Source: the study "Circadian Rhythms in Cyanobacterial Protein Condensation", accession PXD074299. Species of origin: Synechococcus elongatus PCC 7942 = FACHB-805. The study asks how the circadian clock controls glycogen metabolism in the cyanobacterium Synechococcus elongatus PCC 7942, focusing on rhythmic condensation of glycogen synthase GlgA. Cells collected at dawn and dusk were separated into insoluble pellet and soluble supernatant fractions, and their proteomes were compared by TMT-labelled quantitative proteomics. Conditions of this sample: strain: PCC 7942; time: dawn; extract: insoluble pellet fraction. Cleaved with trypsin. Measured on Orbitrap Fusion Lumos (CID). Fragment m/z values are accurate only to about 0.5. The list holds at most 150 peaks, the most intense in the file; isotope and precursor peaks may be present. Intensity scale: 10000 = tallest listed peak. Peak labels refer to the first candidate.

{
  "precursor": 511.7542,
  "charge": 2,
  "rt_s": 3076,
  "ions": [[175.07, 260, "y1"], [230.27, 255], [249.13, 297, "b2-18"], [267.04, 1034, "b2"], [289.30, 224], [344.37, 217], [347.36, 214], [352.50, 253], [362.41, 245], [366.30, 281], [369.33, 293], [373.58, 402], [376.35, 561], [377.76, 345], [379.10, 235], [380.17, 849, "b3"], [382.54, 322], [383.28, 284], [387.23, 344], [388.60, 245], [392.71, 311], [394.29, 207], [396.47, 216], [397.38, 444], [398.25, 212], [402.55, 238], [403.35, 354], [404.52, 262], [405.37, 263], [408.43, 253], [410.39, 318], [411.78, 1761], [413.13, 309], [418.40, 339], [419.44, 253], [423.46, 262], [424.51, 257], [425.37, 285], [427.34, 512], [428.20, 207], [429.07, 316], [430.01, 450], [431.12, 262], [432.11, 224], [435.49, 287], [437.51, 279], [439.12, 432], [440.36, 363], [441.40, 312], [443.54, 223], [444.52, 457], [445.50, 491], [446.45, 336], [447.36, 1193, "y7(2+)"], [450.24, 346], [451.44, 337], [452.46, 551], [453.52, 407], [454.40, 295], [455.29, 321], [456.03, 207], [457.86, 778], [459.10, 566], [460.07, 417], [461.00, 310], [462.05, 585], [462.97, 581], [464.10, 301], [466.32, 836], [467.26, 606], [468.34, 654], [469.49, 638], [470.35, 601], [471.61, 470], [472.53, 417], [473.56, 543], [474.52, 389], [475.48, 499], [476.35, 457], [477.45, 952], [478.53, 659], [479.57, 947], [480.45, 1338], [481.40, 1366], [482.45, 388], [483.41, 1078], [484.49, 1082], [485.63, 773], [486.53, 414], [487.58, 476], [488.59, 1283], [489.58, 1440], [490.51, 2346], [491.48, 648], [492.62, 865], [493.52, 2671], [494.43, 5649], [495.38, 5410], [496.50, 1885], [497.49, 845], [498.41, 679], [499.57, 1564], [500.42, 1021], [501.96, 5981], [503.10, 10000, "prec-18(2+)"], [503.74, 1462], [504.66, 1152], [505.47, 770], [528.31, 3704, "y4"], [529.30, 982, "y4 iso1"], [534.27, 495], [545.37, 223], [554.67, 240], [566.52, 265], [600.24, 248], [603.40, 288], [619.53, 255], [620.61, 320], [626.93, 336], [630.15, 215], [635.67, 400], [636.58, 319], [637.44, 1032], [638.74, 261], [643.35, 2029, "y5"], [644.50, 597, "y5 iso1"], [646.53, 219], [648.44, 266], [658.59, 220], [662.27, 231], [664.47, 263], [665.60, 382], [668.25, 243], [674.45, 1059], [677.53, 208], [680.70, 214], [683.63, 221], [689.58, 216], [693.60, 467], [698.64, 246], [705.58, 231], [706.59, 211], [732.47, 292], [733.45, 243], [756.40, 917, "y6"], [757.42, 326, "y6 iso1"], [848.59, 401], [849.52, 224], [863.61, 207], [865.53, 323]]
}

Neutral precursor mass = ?
Multiplying (m/z − 1.00728) by 2 gives a neutral mass of 1021.494 Da.

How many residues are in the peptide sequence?
The peptide is 8 residues long.

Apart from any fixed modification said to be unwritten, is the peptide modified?
Yes. To be listed: acetylation on the N-terminus.

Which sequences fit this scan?
1) (ac)-SHLDPQQR (confidence 95%)